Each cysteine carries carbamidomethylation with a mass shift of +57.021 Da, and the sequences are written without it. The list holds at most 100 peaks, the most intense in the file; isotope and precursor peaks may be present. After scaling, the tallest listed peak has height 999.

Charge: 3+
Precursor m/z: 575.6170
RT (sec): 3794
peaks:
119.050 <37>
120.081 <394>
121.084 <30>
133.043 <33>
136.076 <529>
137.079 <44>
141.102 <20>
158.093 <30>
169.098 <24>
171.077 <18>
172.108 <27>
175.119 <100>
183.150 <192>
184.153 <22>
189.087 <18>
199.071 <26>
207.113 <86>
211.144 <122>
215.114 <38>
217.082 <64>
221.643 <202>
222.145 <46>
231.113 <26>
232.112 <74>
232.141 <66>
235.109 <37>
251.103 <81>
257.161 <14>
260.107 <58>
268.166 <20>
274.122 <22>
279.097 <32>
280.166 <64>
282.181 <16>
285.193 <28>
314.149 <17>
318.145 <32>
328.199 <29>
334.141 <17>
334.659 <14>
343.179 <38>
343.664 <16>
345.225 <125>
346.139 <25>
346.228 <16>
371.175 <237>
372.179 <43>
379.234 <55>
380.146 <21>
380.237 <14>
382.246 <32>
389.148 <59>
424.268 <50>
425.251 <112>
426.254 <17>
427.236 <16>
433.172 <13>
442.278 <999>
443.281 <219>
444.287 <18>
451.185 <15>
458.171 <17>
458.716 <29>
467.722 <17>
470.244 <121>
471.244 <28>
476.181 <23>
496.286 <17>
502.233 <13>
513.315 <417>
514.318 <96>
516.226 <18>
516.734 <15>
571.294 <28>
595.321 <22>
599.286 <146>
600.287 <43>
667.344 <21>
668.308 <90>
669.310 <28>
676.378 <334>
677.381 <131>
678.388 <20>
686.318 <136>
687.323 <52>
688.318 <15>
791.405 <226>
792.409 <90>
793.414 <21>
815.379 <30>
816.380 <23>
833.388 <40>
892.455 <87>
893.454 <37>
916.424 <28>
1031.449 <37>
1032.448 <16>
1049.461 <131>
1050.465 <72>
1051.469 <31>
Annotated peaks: 175.119 [y1] | 232.141 [y2] | 345.225 [y3] | 442.278 [y4] | 221.643 [y4^2] | 513.315 [y5] | 257.161 [y5^2] | 676.378 [y6] | 791.405 [y7] | 892.455 [y8] | 211.144 [b2] | 371.175 [b3] | 470.244 [b4] | 599.286 [b5] | 686.318 [b6] | 833.388 [b7] | 1049.461 [b9] | 158.093 [y1-NH3] | 215.114 [y2-NH3] | 328.199 [y3-NH3] | 424.268 [y4-H2O] | 425.251 [y4-NH3] | 496.286 [y5-NH3] | 668.308 [b6-H2O] | 815.379 [b7-H2O] | 916.424 [b8-H2O] | 1031.449 [b9-H2O] | 183.150 [a2] | 343.179 [a3] | 571.294 [a5] | 141.102 [int AP-CO] | 169.098 [int AP] | 189.087 [int ES-CO] | 199.071 [int ES-H2O] | 207.113 [int SF-CO] | 217.082 [int ES] | 232.112 [int CV-CO] | 235.109 [int SF] | 251.103 [int DY-CO] | 260.107 [int CV] | 268.166 [int PLG] | 274.122 [int LC] | 279.097 [int DY] | 282.181 [int APL] | 380.146 [int TDY] | 389.148 [int CVE] | 451.185 [int SFTD] | 476.181 [int CVES] | 502.233 [int LCVE] | 120.081 [immonium F] | 133.043 [immonium C(cam)] | 136.076 [immonium Y] | 121.084 [immonium F iso1] | 137.079 [immonium Y iso1] | 184.153 [a2 iso1] | 222.145 [y4^2 iso1] | 346.228 [y3 iso1] | 372.179 [b3 iso1] | 426.254 [y4-NH3 iso1] | 443.281 [y4 iso1] | 444.287 [y4 iso2] | 471.244 [b4 iso1] | 514.318 [y5 iso1] | 600.287 [b5 iso1] | 669.310 [b6-H2O iso1] | 677.381 [y6 iso1] | 678.388 [y6 iso2] | 687.323 [b6 iso1] | 792.409 [y7 iso1] | 793.414 [y7 iso2] | 816.380 [b7-H2O iso1] | 893.454 [y8 iso1] | 1032.448 [b9-H2O iso1] | 1050.465 [b9 iso1] | 1051.469 [b9 iso2]
Sequence: PLCVESFTDYAPLGR [confident, 99%]
Precursor mass error: +3.0 ppm
Intensity explained: 92%
Backbone bonds with an ion: 13 of 14
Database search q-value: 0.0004
Precursor neutral mass: 1723.829 Da
Residues the ladder does not order: P1-L2

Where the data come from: Protein digestion was performed with trypsin. For these spectra the fragmentation method was HCD.